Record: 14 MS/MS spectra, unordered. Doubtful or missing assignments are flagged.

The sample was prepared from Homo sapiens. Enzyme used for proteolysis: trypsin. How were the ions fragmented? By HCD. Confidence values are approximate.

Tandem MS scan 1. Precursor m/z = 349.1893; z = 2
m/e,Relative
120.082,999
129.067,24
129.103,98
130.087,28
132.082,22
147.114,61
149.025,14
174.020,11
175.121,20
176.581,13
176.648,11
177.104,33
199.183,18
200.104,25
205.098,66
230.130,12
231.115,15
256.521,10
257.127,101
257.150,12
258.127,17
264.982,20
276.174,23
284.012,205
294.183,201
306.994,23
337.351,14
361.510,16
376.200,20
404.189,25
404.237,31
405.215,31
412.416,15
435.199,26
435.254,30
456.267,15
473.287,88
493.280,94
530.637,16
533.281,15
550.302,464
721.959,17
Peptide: FGAQFK 95%
Modified residues: none
Measured neutral mass: 696.364 Da
Fragment annotation: imm(F) = 120.082 | int GA = 129.067 | y1-H2O = 129.103 | y1-NH3 = 130.087 | y1 = 147.114 | a2 = 177.104 | int AQ = 200.104 | b2 = 205.098 | int GAQ = 257.127 | b3-H2O = 258.127 | y2-H2O = 276.174 | y2 = 294.183 | y3-NH3 = 405.215 | y4 = 493.280 | y5 = 550.302

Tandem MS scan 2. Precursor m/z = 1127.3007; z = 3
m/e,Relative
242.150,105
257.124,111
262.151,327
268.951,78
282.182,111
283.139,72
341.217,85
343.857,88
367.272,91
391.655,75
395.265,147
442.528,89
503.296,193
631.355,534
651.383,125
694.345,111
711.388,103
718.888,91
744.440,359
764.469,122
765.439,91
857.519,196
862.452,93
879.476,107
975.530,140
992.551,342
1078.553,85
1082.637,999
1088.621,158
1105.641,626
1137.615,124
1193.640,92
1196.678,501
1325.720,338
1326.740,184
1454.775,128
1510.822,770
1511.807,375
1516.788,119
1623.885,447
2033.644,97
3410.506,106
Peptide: QVIQQNPALLPALLQQLGQENPQLLQQISR isolated at M+1 90%
Modified residues: none
Measured neutral mass: 3378.880 Da (M+1 peak)
Fragment annotation: int IQ = 242.150 | int QQ = 257.124 | y2 = 262.151 | int PAL = 282.182 | int NPA = 283.139 | b3 = 341.217 | int PALL = 395.265 | y4 = 503.296 | y5 = 631.355 | int PALLQQ = 651.383 | b6-NH3 = 694.345 | b6 = 711.388 | y12-NH3 2+ = 718.888 | y6 = 744.440 | y7 = 857.519 | b8-NH3 = 862.452 | b8 = 879.476 | b9-NH3 = 975.530 | b9 = 992.551 | y9 = 1082.637 | b10-NH3 = 1088.621 | b10 = 1105.641 | y20 2+ = 1137.615 | y10 = 1196.678 | y11 = 1325.720 | y13 = 1510.822 | y14 = 1623.885

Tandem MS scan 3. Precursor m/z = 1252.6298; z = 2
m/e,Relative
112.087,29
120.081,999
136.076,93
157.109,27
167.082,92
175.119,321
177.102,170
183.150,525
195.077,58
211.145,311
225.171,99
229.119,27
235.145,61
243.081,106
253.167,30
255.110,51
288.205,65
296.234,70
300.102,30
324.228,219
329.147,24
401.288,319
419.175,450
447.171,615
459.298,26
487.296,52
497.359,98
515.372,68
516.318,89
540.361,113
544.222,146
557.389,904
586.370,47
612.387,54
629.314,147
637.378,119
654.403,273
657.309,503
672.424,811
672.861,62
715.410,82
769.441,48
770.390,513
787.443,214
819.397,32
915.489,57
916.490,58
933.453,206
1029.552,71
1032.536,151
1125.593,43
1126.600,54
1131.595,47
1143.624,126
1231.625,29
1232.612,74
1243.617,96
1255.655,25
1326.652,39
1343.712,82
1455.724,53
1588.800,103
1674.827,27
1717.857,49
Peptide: (pyro)-QMGFPLIYVEAEQVEDDRLLR 99%
Modified residues: cyclisation to pyroglutamate on the N-terminus
Measured neutral mass: 2503.245 Da
Fragment annotation: imm(R-NH3) = 112.087 | imm(F) = 120.081 | imm(Y) = 136.076 | y1-H2O = 157.109 | y1 = 175.119 | int PL-CO = 183.150 | int PL = 211.145 | int VE = 229.119 | b2 = 243.081 | y2 = 288.205 | b3 = 300.102 | int PLI = 324.228 | int AEQ = 329.147 | y3 = 401.288 | a4 = 419.175 | b4 = 447.171 | int PLIY = 487.296 | y4-NH3 = 540.361 | b5 = 544.222 | y4 = 557.389 | a6 = 629.314 | y5-H2O = 654.403 | b6 = 657.309 | y5 = 672.424 | int PLIYVE = 715.410 | y6-H2O = 769.441 | b7 = 770.390 | y6 = 787.443 | y15-H2O 2+ = 915.489 | y7 = 916.490 | b8 = 933.453 | y17 2+ = 1029.552 | b9 = 1032.536 | y9-H2O = 1125.593 | y9-NH3 = 1126.600 | y19 2+ = 1131.595 | y9 = 1143.624 | b11 = 1232.612 | p-H2O 2+ = 1243.617 | y11-NH3 = 1326.652 | y11 = 1343.712 | y12-NH3 = 1455.724 | b14 = 1588.800 | y14-NH3 = 1717.857

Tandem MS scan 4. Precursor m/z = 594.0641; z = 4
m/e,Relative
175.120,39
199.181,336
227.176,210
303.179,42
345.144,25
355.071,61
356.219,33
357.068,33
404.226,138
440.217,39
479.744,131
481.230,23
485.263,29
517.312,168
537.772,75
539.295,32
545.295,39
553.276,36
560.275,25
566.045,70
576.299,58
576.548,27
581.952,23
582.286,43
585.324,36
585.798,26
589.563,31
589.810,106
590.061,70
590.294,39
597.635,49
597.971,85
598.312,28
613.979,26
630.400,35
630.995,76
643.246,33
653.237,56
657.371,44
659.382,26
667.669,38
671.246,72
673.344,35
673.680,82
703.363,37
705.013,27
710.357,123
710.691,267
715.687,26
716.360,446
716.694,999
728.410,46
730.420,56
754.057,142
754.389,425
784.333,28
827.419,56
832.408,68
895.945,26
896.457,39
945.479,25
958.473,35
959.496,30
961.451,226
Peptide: LLEQVHGEEERAHQSILTQR 99%
Modified residues: none
Measured neutral mass: 2372.227 Da
Fragment annotation: y1 = 175.120 | a2 = 199.181 | b2 = 227.176 | y2 = 303.179 | b3 = 356.219 | y3 = 404.226 | y4 = 517.312 | b15 3+ = 581.952 | b15 3+ 13C = 582.286 | p-H2O 4+ = 589.563 | p-NH3 4+ = 589.810 | p-NH3 4+ 13C = 590.061 | y15 3+ = 597.635 | y15 3+ 13C = 597.971 | y5 = 630.400 | y17 3+ = 673.344 | y17 3+ 13C = 673.680 | y18 3+ = 716.360 | y18 3+ 13C = 716.694 | y19 3+ = 754.057 | y14 2+ = 827.419 | y15 2+ = 895.945 | y16 2+ = 945.479

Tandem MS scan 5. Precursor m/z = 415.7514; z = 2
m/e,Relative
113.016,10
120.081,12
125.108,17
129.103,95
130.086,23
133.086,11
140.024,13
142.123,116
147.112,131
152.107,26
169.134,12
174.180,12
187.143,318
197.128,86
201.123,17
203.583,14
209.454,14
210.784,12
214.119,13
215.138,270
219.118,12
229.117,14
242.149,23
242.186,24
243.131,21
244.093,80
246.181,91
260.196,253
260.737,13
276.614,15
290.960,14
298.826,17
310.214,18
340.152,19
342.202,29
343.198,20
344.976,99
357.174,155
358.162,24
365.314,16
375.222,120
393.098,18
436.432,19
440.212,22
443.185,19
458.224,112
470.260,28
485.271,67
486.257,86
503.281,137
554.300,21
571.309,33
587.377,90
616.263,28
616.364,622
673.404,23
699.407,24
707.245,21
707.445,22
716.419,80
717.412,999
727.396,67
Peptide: ITLQDLK 99%
Modified residues: none
Measured neutral mass: 829.488 Da
Fragment annotation: y1-H2O = 129.103 | y1-NH3 = 130.086 | y1 = 147.112 | a2 = 187.143 | b2-H2O = 197.128 | int DL-CO = 201.123 | b2 = 215.138 | int DL = 229.117 | int LQ = 242.149 | y2-H2O = 242.186 | int QD = 244.093 | y2 = 260.196 | b3-H2O = 310.214 | int TLQ = 343.198 | int LQD = 357.174 | y3 = 375.222 | int TLQD = 458.224 | int LQDL = 470.260 | y4-H2O = 485.271 | y4-NH3 = 486.257 | y4 = 503.281 | b5 = 571.309 | y5 = 616.364 | y6-H2O = 699.407 | y6 = 717.412

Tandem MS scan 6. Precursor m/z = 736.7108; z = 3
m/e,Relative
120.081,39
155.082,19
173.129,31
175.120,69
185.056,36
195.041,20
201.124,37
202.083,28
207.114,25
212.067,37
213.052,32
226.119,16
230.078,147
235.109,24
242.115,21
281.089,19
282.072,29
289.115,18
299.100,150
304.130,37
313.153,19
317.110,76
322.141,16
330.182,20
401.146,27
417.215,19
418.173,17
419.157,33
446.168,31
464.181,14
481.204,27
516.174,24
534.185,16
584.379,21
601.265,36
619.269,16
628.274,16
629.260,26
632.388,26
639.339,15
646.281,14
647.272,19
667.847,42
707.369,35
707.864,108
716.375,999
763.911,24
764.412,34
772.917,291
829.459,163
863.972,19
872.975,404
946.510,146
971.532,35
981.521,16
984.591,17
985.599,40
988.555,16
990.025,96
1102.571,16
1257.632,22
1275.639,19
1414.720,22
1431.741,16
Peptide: NN(deam)SFSLLPGSAMGGLETSLRR 55% or N(deam)NSFSLLPGSAMGGLETSLRR 45%
Measured neutral mass: 2207.111 Da
Fragment annotation for the first candidate: imm(F) = 120.081 | int PG = 155.082 | int SL-CO = 173.129 | y1 = 175.120 | int SL = 201.124 | a2 = 202.083 | int SF-CO = 207.114 | b2-H2O = 212.067 | b2-NH3 = 213.052 | b2 = 230.078 | int SF = 235.109 | int PGS = 242.115 | a3 = 289.115 | b3-H2O = 299.100 | int SFS-H2O = 304.130 | int PGSA = 313.153 | b3 = 317.110 | int SFS = 322.141 | b4-H2O = 446.168 | b4 = 464.181 | b5-NH3 = 534.185 | y5 = 632.388 | y12 2+ = 639.339 | b6-H2O = 646.281 | b6-NH3 = 647.272 | y13 2+ = 667.847 | y14-H2O 2+ = 707.369 | y14-NH3 2+ = 707.864 | y14 2+ = 716.375 | y15-H2O 2+ = 763.911 | y15-H2O 2+ 13C = 764.412 | y15 2+ = 772.917 | y16 2+ = 829.459 | y17-H2O 2+ = 863.972 | y17 2+ = 872.975 | y18 2+ = 946.510 | y9-NH3 = 971.532 | y19-NH3 2+ = 981.521 | y9 = 988.555 | y19 2+ = 990.025 | y10-NH3 = 1102.571 | y14-NH3 = 1414.720 | y14 = 1431.741

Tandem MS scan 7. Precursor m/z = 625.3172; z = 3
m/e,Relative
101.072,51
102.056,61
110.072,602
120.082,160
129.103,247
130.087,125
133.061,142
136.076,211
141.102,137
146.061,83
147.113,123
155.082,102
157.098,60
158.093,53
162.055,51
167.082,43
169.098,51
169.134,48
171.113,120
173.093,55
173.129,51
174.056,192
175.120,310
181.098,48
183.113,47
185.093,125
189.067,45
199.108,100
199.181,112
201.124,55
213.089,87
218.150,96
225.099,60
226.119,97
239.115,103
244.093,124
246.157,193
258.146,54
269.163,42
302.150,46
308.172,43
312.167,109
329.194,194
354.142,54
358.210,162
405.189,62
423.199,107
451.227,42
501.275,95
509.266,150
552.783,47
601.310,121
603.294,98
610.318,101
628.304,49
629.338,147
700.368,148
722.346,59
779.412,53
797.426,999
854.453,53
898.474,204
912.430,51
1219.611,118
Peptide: (ac)-IWDPTPSHTPAGAATPGR 90%
Modified residues: acetylation on the N-terminus
Measured neutral mass: 1872.930 Da
Fragment annotation: imm(H) = 110.072 | int PA-CO = 141.102 | int PG = 155.082 | int PS-CO = 157.098 | y1-NH3 = 158.093 | int PS-H2O = 167.082 | int PA = 169.098 | int PT-CO = 171.113 | int AT = 173.093 | y1 = 175.120 | int PT-H2O = 181.098 | int PS = 185.093 | int PT = 199.108 | int DP = 213.089 | int SH = 225.099 | int PAG = 226.119 | int HT = 239.115 | y3-NH3 = 312.167 | y3 = 329.194 | int TPSH = 423.199 | y5 = 501.275 | y11-H2O 2+ = 509.266 | y12-H2O 2+ = 552.783 | y13-H2O 2+ = 601.310 | y13 2+ = 610.318 | y7 = 629.338 | y8 = 700.368 | y9-H2O = 779.412 | y9 = 797.426 | y10 = 898.474 | y13 = 1219.611

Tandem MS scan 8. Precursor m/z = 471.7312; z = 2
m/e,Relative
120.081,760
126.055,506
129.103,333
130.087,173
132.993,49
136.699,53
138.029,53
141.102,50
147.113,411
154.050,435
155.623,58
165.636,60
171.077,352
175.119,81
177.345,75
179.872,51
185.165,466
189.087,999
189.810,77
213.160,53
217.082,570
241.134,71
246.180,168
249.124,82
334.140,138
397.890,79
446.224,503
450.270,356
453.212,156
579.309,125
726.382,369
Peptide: SQ(deam)FEGFVK 99%
Modified residues: deamidation on Q2
Measured neutral mass: 941.448 Da
Fragment annotation: imm(F) = 120.081 | y1-H2O = 129.103 | y1-NH3 = 130.087 | y1 = 147.113 | a2 = 189.087 | b2 = 217.082 | y2 = 246.180 | int FEG = 334.140 | y4 = 450.270 | y5 = 579.309 | y6 = 726.382

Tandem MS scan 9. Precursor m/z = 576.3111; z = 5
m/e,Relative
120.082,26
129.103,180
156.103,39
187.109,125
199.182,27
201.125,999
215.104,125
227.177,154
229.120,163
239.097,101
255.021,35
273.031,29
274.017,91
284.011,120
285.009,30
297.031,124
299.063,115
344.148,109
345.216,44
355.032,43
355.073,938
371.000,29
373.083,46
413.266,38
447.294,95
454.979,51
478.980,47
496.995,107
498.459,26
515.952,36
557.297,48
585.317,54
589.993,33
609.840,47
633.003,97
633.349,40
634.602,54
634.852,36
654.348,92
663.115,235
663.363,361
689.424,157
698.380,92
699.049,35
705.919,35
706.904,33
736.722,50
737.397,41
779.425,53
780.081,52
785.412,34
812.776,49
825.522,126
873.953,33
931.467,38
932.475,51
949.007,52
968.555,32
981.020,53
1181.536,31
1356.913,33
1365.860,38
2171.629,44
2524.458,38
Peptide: DIDVVKDPVEDELHKEVEVIEATKK 90%
Modified residues: none
Measured neutral mass: 2876.519 Da
Fragment annotation: y1-H2O = 129.103 | a2 = 201.125 | b2 = 229.120 | b3 = 344.148 | y6 2+ = 345.216 | y4 = 447.294 | y15 3+ = 589.993 | y16 3+ = 633.003 | y6 = 689.424 | y18 3+ = 698.380 | y19 3+ = 736.722 | y20 3+ = 779.425 | b7 = 785.412 | b16 2+ = 931.467 | y16 2+ = 949.007

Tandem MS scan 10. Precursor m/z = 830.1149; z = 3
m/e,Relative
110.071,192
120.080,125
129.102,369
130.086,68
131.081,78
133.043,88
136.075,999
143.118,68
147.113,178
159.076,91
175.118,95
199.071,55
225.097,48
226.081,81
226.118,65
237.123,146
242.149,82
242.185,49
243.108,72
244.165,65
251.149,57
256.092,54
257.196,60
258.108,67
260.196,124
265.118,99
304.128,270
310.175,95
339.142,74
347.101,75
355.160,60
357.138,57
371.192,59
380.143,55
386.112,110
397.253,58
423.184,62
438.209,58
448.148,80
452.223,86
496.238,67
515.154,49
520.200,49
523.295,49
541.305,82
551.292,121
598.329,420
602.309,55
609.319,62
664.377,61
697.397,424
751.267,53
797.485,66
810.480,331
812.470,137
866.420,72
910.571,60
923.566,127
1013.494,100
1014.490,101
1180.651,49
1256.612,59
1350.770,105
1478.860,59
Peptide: GTYTDC(cam)AIKKGLEQLLVGGSHLK 99%
Modified residues: carbamidomethylation on C6
Measured neutral mass: 2487.323 Da
Fragment annotation: imm(H) = 110.071 | y1-H2O = 129.102 | y1-NH3 = 130.086 | a2 = 131.081 | imm(C(cam)) = 133.043 | imm(Y) = 136.075 | y1 = 147.113 | b2 = 159.076 | int SH = 225.097 | int TY-CO = 237.123 | int QL = 242.149 | y2-H2O = 242.185 | int HL = 251.149 | int KK = 257.196 | int EQ = 258.108 | y2 = 260.196 | int TY = 265.118 | b3-H2O = 304.128 | int GGSH = 339.142 | int DC(cam)A = 347.101 | int LEQ = 371.192 | int YTD = 380.143 | y3 = 397.253 | b4 = 423.184 | int TDC(cam)A = 448.148 | b5-H2O = 520.200 | y5-H2O = 523.295 | y5 = 541.305 | y6 = 598.329 | y7 = 697.397 | b7-H2O = 751.267 | y8 = 810.480 | y9 = 923.566 | y11 = 1180.651 | y13 = 1350.770 | y14 = 1478.860

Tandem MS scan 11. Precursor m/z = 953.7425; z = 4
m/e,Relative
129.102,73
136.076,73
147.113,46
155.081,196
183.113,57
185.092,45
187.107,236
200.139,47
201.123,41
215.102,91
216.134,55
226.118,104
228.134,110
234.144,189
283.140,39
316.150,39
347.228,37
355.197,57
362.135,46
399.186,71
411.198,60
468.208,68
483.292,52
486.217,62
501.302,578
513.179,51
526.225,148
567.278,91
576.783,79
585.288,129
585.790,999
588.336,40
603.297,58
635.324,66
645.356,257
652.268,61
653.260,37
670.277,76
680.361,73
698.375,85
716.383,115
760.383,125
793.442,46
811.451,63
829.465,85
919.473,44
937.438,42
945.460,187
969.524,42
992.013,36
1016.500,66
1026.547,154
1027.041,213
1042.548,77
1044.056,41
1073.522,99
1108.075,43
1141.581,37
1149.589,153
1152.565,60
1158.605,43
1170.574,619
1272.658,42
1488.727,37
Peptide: DVTTSVLIVNNKAHMVTLDYTVQVPGAGQDGSPGLSK 99%
Modified residues: none
Measured neutral mass: 3810.941 Da
Fragment annotation: y1-H2O = 129.102 | imm(Y) = 136.076 | y1 = 147.113 | int PG = 155.081 | int VT-H2O = 183.113 | int SP = 185.092 | a2 = 187.107 | int KA = 200.139 | int VT = 201.123 | b2 = 215.102 | y2-H2O = 216.134 | int PGA = 226.118 | int VQ = 228.134 | y2 = 234.144 | int PGAG = 283.140 | b3 = 316.150 | y3 = 347.228 | int SPGL = 355.197 | b4-H2O = 399.186 | int PGAGQ = 411.198 | y5-H2O = 483.292 | b5-H2O = 486.217 | y5 = 501.302 | int PGAGQD = 526.225 | y13-H2O 2+ = 576.783 | b6-H2O = 585.288 | y13 2+ = 585.790 | y6 = 588.336 | b6 = 603.297 | y14 2+ = 635.324 | y7 = 645.356 | b7-H2O = 698.375 | b7 = 716.383 | y8 = 760.383 | b8-H2O = 811.451 | b8 = 829.465 | y10 = 945.460 | y11 = 1016.500 | b19 2+ = 1026.547 | b19 2+ 13C = 1027.041 | y12 = 1073.522 | b20 2+ = 1108.075 | b21-H2O 2+ = 1149.589 | y13-H2O = 1152.565 | b21 2+ = 1158.605 | y13 = 1170.574

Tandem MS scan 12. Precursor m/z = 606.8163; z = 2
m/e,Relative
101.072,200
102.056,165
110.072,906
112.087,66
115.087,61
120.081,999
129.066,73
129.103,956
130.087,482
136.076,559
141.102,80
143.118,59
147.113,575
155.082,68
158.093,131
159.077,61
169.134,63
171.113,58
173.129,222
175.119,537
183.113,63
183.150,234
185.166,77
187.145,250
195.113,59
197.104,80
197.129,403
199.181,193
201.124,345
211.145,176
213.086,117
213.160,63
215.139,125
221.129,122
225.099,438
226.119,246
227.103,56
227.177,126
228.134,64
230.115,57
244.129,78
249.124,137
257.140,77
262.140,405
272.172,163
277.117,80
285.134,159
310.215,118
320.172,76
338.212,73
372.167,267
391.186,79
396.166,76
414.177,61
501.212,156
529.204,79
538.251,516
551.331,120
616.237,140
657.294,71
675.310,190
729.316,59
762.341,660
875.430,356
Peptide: (pyro)-QIILSHFEDK 99%
Modified residues: cyclisation to pyroglutamate on the N-terminus
Measured neutral mass: 1211.618 Da
Fragment annotation: imm(Q) = 101.072 | imm(E) = 102.056 | imm(H) = 110.072 | imm(F) = 120.081 | y1-H2O = 129.103 | y1-NH3 = 130.087 | y1 = 147.113 | int LS-CO = 173.129 | int LS-H2O = 183.113 | int SH-CO = 197.104 | a2 = 197.129 | int II-CO = 199.181 | int LS = 201.124 | int SH = 225.099 | int II = 227.177 | y2-H2O = 244.129 | int FE-CO = 249.124 | int HF-CO = 257.140 | y2 = 262.140 | int FE = 277.117 | int HF = 285.134 | a3 = 310.215 | b3 = 338.212 | int SHF = 372.167 | y3 = 391.186 | int HFE-H2O = 396.166 | int HFE = 414.177 | int SHFE = 501.212 | int HFED = 529.204 | y4 = 538.251 | y5-H2O = 657.294 | y5 = 675.310 | y6 = 762.341 | y7 = 875.430

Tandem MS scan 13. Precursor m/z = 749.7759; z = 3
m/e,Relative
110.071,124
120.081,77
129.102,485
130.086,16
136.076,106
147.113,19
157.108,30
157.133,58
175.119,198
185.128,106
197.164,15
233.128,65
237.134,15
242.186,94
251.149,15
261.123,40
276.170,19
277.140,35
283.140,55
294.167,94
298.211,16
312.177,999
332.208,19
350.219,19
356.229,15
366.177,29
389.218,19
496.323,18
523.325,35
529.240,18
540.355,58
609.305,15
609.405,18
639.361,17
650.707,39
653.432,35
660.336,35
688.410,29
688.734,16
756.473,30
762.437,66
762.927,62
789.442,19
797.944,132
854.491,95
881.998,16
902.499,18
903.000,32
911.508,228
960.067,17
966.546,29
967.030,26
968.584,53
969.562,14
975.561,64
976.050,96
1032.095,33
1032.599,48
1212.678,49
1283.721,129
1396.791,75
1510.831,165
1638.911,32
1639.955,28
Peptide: LALKNIASMVRAGGLLVIDHR 90%
Modified residues: none
Measured neutral mass: 2246.306 Da
Fragment annotation: imm(H) = 110.071 | y1-H2O = 157.108 | a2 = 157.133 | y1 = 175.119 | b2 = 185.128 | int LK = 242.186 | y2-H2O = 294.167 | b3 = 298.211 | y2 = 312.177 | int LKN = 356.229 | int IDH = 366.177 | b5-NH3 = 523.325 | b5 = 540.355 | y5 = 639.361 | y18 3+ = 650.707 | b6 = 653.432 | y14 2+ = 762.437 | y15-NH3 2+ = 789.442 | y15 2+ = 797.944 | y16 2+ = 854.491 | y17-H2O 2+ = 902.499 | y17-NH3 2+ = 903.000 | y17 2+ = 911.508 | b19-NH3 2+ = 960.067 | y18-H2O 2+ = 966.546 | y18-NH3 2+ = 967.030 | b19 2+ = 968.584 | y18 2+ = 975.561 | y19 2+ = 1032.095 | y10-H2O = 1032.599

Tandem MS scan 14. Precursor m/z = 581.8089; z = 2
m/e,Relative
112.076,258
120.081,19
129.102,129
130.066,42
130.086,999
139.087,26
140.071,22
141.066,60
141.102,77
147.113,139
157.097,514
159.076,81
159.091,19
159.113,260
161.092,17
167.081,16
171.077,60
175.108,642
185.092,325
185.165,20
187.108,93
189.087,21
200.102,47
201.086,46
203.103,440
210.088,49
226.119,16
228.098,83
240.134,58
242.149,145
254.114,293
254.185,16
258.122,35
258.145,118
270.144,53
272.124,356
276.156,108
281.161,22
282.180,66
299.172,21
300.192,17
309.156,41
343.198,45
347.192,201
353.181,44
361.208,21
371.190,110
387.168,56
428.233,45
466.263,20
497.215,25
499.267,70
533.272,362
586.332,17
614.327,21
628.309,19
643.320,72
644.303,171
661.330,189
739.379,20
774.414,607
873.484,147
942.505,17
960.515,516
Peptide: TTSVLQWAEK 99%
Modified residues: none
Measured neutral mass: 1161.603 Da
Fragment annotation: y1-H2O = 129.102 | y1-NH3 = 130.086 | y1 = 147.113 | imm(W) = 159.091 | int SV-CO = 159.113 | int TS-CO = 161.092 | int TS-H2O = 171.077 | a2 = 175.108 | b2-H2O = 185.092 | int SV = 187.108 | int TS = 189.087 | int AE = 201.086 | b2 = 203.103 | int LQ = 242.149 | int WA = 258.122 | y2-H2O = 258.145 | b3-H2O = 272.124 | y2 = 276.156 | int SVL-H2O = 282.180 | int SVL = 300.192 | y3 = 347.192 | b4-H2O = 371.190 | int WAE = 387.168 | int LQWA = 499.267 | y4 = 533.272 | y5-H2O = 643.320 | y5-NH3 = 644.303 | y5 = 661.330 | y6 = 774.414 | y7 = 873.484 | y8-H2O = 942.505 | y8 = 960.515